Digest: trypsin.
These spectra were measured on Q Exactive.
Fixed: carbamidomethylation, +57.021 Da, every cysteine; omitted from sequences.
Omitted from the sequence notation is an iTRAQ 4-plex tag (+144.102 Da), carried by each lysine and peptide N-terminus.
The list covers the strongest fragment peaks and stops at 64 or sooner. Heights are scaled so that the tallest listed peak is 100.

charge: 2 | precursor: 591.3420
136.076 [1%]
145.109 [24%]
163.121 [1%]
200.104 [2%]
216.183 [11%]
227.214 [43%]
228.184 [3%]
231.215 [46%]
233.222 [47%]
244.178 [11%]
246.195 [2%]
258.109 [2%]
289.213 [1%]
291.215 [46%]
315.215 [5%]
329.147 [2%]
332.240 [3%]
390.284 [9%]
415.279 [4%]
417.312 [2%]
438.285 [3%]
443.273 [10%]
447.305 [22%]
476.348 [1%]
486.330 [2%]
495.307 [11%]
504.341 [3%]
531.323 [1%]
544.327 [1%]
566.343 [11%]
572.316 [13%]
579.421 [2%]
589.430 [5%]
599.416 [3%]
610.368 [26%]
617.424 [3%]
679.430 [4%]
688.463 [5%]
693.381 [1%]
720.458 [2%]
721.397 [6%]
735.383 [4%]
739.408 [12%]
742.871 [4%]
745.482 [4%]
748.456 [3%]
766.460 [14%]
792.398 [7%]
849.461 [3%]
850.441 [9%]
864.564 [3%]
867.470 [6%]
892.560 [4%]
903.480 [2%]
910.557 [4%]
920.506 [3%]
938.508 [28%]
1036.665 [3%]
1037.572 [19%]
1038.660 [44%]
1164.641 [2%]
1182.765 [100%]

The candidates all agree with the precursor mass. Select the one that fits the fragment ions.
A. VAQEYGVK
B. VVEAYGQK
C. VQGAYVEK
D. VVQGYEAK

A

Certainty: 99%
Annotated peaks: y1 +K (291.22) | y2 +V (390.28) | y3 +G (447.31) | y4 +Y (610.37) | y5 +E (739.41) | y6 +Q (867.47) | y7 +A (938.51) | b1 +V (244.18) | b2 +A (315.22) | b3 +Q (443.27) | b4 +E (572.32) | b5 +Y (735.38) | b6 +G (792.40) | y5-H2O (721.40) | y6-H2O (849.46) | y6-NH3 (850.44) | a1 (216.18) | a3 (415.28) | internal AQE (329.15) | immonium Y (136.08) | whole tag (145.11)
Looks chimeric with: KSIAGFK/2 at m/z 591.88, with y2 (438.29) | y3 (495.31) | b2 (504.34) | y4 (566.34) | b3 (617.42) | y5 (679.43) | b4 (688.46) | b5 (745.48) | y6 (766.46)